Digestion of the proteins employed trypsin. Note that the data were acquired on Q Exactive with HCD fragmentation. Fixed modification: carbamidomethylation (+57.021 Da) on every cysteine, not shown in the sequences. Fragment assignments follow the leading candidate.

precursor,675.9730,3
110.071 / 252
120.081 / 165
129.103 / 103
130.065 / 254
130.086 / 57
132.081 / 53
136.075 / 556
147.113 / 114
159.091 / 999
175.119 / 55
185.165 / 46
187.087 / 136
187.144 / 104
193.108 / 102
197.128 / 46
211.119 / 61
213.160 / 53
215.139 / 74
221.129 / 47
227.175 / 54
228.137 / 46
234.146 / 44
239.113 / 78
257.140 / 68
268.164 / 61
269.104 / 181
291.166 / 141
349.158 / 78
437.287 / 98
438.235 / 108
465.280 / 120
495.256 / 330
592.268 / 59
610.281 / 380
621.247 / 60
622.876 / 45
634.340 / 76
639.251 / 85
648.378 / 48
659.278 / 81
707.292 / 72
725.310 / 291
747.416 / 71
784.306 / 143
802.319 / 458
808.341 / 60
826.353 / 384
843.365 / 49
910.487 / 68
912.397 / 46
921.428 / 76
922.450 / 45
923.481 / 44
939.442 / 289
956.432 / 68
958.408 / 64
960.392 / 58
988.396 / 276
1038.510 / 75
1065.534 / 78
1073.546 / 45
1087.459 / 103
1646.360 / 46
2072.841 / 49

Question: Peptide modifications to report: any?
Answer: Yes, the following: deamidation on N13.

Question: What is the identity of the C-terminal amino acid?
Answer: That is lysine (K).

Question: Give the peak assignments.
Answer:
| m/z | ion |
|---|---|
| 110.071 | H immonium |
| 120.081 | F immonium |
| 129.103 | y1-H2O |
| 130.086 | y1-NH3 |
| 136.075 | Y immonium |
| 147.113 | y1 |
| 159.091 | W immonium |
| 185.165 | internal VL-CO |
| 187.144 | internal LT-CO |
| 197.128 | internal LT-H2O |
| 213.160 | internal VL |
| 215.139 | internal LT |
| 234.146 | y2 |
| 269.104 | b2 |
| 291.166 | y3 |
| 438.235 | y4 |
| 495.256 | y5 |
| 592.268 | y6-H2O |
| 610.281 | y6 |
| 621.247 | b6-H2O |
| 639.251 | b6 |
| 707.292 | y7-H2O |
| 725.310 | y7 |
| 784.306 | b7-H2O |
| 802.319 | b7 |
| 808.341 | y8-H2O |
| 826.353 | y8 |
| 921.428 | y9-H2O |
| 939.442 | y9 |
| 988.396 | b8 |
| 1038.510 | y10 |
| 1087.459 | b9 |

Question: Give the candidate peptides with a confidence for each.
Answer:
* HMPDGTYWVLTDN[Deamidated]GFGSK	confident, 99%

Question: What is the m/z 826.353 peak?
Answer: At m/z 826.353 the ion is y8, which denotes the last 8 residues (TDNGFGSK), charge 1+.

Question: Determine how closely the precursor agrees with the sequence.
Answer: The deviation from the calculated m/z of 675.9719 is +1.6 ppm.

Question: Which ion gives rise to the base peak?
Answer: At m/z 159.091: W immonium, corresponding to the immonium ion of tryptophan.

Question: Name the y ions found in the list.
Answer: y1, y2, y3, y4, y5, y6, y7, y8, y9 and y10.